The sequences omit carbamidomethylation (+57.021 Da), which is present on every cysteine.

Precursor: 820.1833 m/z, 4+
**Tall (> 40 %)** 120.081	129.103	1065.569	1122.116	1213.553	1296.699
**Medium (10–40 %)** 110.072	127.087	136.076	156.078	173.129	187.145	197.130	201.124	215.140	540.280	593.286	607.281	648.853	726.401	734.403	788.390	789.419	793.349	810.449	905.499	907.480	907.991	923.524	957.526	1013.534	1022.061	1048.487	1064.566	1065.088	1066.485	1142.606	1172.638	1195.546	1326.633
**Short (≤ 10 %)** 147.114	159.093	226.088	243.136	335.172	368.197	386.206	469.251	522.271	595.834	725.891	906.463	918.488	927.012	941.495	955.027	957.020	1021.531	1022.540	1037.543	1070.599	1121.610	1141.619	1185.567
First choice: ELATQHDVDGFLVGGASLK[Carbamyl]PEFIDIINAKH
Estimated confidence: 0.40
Observed mass: 3276.704 Da
Marked peaks: 110.072 (imm H), 120.081 (imm F), 156.078 (y1), 173.129 (int(SL-CO)), 201.124 (int(SL)), 215.140 (a2), 243.136 (b2), 469.251 (y4), 607.281 (b11++), 648.853 (y11++), 725.891 (y12-NH3++), 734.403 (y12++), 810.449 (y7), 918.488 (y17-NH3++), 923.524 (y8), 927.012 (y17++), 1066.485 (b10), 1070.599 (y9), 1195.546 (b11-H2O), 1213.553 (b11), 1296.699 (y11), 1326.633 (b12)

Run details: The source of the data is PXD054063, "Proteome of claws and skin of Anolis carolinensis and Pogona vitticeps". Organisms in this study: Anolis carolinensis and Pogona vitticeps. The study tests whether genes linked to claws (hair keratin homologs and epidermal differentiation complex genes EDYM1 and EDCCs) are expressed as proteins in lizard claws. Claws or claw-bearing toes and skin of the green anole and bearded dragon were compared by shotgun proteomics. The peptides result from digestion with trypsin. MS instrument: Orbitrap Exploris 480 | fragmentation: HCD.